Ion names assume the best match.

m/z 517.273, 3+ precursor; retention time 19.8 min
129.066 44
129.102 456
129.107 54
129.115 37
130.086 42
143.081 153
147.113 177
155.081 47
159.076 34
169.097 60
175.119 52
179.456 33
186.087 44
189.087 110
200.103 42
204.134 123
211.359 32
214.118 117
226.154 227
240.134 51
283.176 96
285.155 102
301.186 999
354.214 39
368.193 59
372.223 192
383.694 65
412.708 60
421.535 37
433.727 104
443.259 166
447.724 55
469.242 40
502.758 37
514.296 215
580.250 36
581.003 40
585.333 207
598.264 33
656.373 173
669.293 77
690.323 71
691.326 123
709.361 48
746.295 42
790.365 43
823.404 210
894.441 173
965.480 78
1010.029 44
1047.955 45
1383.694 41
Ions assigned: int. AG 129.066; y1-H2O 129.102; y1-NH3 130.086; int. AA 143.081; y1 147.113; int. PG 155.081; int. SA 159.076; int. AP 169.097; int. AGG 186.087; int. GAA 200.103; y2 204.134; int. AAA 214.118; b2 226.154; int. AAP 240.134; y3-H2O 283.176; int. AAAA 285.155; y3 301.186; y4-H2O 354.214; y4 372.223; b10++ 383.694; y5 443.259; b12++ 447.724; y6 514.296; y7 585.333; y8 656.373; b9 709.361; b11 823.404; b12 894.441; b13 965.480
Peptide matches:
* PKPSAGGGGGGAAAAAAPGK (99%)
Modifications: none
Calculated mass: 1548.8009 Da
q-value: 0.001
Species: Marchantia polymorpha

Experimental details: Sample from Marchantia polymorpha. Protease: trypsin. Instrument: Orbitrap Exploris 480; fragmentation: HCD.